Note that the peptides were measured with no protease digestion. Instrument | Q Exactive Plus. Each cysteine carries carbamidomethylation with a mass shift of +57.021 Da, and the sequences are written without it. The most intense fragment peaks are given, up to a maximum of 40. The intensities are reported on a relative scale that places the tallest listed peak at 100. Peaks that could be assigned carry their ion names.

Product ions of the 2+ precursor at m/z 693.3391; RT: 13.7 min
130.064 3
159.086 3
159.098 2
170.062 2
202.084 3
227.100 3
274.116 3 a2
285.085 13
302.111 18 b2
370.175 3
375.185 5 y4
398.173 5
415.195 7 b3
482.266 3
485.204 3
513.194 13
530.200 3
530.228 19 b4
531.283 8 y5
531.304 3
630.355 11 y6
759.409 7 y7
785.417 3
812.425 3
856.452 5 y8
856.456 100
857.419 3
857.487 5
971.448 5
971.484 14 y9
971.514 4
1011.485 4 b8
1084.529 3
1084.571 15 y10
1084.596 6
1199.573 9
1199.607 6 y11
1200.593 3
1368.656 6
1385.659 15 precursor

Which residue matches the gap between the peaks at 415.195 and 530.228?
A difference of 115.033 is observed; it matches aspartate (D), residue mass 115.027.

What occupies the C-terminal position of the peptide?
A = alanine.

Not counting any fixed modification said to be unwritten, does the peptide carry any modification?
None to report.

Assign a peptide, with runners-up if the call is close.
WDLDPEVRPTSA
How sure: confident, 99%
Next best: none in contention

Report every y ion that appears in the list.
y4, y5, y6, y7, y8, y9, y10 and y11.

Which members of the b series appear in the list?
b2, b3, b4 and b8.